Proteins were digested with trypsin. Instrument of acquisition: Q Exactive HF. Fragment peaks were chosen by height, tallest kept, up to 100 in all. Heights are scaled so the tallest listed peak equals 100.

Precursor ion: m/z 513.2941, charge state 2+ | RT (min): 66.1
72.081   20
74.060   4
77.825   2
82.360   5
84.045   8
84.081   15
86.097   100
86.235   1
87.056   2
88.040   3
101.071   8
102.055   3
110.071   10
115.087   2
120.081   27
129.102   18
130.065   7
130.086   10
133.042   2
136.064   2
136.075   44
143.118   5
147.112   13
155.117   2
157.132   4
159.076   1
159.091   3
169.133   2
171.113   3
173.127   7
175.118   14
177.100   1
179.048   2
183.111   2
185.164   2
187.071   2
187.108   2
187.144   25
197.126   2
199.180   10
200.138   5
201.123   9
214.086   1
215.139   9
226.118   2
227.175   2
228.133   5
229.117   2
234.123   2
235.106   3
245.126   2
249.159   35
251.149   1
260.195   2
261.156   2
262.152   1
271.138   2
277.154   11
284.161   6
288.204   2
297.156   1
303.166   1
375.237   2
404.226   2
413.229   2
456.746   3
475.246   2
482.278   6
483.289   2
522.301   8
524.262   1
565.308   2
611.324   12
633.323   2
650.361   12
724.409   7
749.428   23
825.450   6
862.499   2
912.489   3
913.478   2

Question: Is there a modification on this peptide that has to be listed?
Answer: No, none to report.

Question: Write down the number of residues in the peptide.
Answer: 8 amino acid residues.

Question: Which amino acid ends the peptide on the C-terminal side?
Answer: R = arginine.

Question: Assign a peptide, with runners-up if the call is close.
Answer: YIVQFLSR (confidence 0.99)

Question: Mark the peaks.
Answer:
mz,ion
72.08,immonium V
84.05,immonium Q-NH3
86.10,immonium L/I
101.07,immonium Q
120.08,immonium F
136.08,immonium Y
173.13,int(LS-CO)
175.12,y1
183.11,int(LS-H2O)
200.14,int(VQ-CO)
201.12,int(LS)
228.13,int(VQ)
245.13,y2-NH3
249.16,a2
262.15,y2
277.15,b2
375.24,y3
522.30,y4
650.36,y5
749.43,y6

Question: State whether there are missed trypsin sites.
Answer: No, none.

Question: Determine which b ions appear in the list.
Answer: b2.

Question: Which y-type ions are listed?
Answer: y1, y2, y3, y4, y5 and y6.